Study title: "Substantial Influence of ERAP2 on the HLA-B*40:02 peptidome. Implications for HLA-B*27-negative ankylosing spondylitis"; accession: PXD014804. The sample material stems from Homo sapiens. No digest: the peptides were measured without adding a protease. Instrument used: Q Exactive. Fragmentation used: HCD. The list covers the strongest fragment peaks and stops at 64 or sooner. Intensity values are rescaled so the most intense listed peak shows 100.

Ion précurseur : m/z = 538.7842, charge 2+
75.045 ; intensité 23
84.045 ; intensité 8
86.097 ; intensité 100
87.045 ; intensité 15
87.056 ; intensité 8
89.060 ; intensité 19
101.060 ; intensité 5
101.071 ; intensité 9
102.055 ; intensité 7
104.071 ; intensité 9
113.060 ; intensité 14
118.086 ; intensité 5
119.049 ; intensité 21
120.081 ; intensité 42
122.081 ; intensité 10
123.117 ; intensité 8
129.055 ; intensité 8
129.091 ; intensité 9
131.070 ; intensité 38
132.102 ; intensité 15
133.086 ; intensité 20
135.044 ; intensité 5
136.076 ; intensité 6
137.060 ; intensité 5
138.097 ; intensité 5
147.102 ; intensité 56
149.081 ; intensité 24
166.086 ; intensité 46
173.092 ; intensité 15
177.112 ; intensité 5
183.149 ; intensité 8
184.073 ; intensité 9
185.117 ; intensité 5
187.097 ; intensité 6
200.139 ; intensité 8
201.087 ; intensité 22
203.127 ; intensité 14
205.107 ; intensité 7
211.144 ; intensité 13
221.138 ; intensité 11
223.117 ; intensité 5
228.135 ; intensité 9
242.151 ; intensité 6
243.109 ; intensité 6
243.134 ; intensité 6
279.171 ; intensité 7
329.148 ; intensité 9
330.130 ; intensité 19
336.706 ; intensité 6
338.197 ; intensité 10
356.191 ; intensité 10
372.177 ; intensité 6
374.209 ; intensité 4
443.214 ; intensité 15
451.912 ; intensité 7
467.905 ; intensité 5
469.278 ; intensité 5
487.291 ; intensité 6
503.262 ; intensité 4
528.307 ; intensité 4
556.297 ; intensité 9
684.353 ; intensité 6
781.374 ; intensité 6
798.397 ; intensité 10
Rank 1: AEELLQNLF [confident, 99%]
Elemental formula: C49H77N11O16
Explained intensity: 42%
Labelled peaks:
- 86.097: Imm-L/I
- 166.086: y1
- 120.081: Imm-F
- 201.087: b2
- 330.130: b3
- 443.214: b4
- 173.092: a2
- 356.191: LQN internal
- 798.397: b7
- 556.297: b5
- 101.071: Imm-Q
- 84.045: Imm-E-H2O
- 87.056: Imm-N
- 279.171: y2
- 102.055: Imm-E
- 372.177: EEL internal
- 781.374: b7-NH3
- 684.353: b6
- 469.278: LLQN internal
- 503.262: y4-H2O